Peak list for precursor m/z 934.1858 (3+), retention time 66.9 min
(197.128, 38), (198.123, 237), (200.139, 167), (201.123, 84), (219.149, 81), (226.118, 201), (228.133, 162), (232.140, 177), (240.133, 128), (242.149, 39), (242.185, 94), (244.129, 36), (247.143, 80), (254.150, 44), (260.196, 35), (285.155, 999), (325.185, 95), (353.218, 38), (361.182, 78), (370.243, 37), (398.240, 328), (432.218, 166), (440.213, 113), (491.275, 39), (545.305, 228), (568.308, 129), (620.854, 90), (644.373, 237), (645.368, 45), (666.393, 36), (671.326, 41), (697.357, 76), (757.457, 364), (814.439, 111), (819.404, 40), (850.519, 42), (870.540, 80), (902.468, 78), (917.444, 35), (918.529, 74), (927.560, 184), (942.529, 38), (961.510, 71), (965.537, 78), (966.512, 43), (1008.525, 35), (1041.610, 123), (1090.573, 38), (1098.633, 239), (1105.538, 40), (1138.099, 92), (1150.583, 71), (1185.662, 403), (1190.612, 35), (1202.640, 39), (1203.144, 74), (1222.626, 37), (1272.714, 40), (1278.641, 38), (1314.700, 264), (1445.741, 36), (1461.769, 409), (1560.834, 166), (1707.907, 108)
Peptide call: (+57.02)-INIKPQVDKFVFESGNGIIVLAEGR (confidence 70%) / something unlisted (confidence 30%)
Measured neutral mass: 2799.536 Da
Ion assignments: 198.12 int PQ-CO, 200.14 int NI-CO, 219.15 int FV-CO, 226.12 int PQ, 228.13 int NI, 232.14 y2, 242.19 int IK, 244.13 int DK, 247.14 int FV, 285.16 b2, 325.19 int PQV, 361.18 y3, 370.24 a3, 398.24 b3, 432.22 y4, 440.21 int PQVD, 545.31 y5, 568.31 int PQVDK, 620.85 b10 2+, 644.37 y6, 757.46 y7, 850.52 b7, 870.54 y8, 927.56 y9, 965.54 b8, 1041.61 y10, 1098.63 y11, 1138.10 y21 2+, 1185.66 y12, 1314.70 y13, 1461.77 y14, 1560.83 y15, 1707.91 y16

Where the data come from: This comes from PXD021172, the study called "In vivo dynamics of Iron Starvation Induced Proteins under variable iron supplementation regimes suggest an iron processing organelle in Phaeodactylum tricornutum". Sample: Phaeodactylum tricornutum. Protein digestion was performed with trypsin. Instrument used: Q Exactive Plus.